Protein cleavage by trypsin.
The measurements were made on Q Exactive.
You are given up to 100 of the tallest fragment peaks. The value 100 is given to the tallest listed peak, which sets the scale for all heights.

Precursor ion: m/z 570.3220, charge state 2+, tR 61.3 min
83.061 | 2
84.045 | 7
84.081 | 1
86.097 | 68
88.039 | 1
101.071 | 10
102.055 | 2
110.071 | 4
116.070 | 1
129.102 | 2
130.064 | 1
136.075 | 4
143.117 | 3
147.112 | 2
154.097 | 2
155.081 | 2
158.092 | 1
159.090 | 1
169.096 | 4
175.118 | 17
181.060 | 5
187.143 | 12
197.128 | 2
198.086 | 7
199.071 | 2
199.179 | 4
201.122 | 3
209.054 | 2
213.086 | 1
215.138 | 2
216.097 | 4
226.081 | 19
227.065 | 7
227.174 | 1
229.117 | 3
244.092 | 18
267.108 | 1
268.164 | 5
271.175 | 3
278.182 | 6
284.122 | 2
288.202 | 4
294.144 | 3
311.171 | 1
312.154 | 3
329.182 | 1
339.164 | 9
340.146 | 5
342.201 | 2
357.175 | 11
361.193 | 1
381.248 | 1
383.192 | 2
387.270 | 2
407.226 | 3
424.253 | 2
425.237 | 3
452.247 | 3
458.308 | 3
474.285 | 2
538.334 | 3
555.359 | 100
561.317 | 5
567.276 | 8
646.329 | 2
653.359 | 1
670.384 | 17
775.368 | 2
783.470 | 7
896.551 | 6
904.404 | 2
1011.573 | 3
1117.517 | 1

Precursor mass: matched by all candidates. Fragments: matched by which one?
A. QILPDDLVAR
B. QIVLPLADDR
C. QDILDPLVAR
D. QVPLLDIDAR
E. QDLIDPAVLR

Best fit: E
The b and y ions that match come to 3 for A, 2 for B, 10 for C, 2 for D and 12 for E.

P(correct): 0.99
Matched peaks: [(84.05, "Imm-Q-NH3"), (86.10, "Imm-L/I"), (88.04, "Imm-D"), (101.07, "a1"), (158.09, "y1-NH3"), (169.10, "internal PA"), (175.12, "y1"), (199.18, "internal LI-CO"), (201.12, "internal DL-CO"), (213.09, "internal DP"), (216.10, "a2"), (226.08, "b2-H2O"), (227.07, "b2-NH3"), (227.17, "internal LI"), (229.12, "internal DL"), (244.09, "b2"), (268.16, "internal PAV"), (271.18, "y2-NH3"), (278.18, "y5++"), (284.12, "internal DPA"), (288.20, "y2"), (329.18, "a3"), (339.16, "b3-H2O"), (340.15, "b3-NH3"), (342.20, "internal DLI"), (357.18, "b3"), (381.25, "internal PAVL"), (383.19, "internal DPAV"), (387.27, "y3"), (452.25, "b4-H2O"), (458.31, "y4"), (538.33, "y5-NH3"), (555.36, "y5"), (561.32, "prec-H2O++"), (567.28, "b5-H2O"), (653.36, "y6-NH3"), (670.38, "y6"), (783.47, "y7"), (896.55, "y8"), (1011.57, "y9")]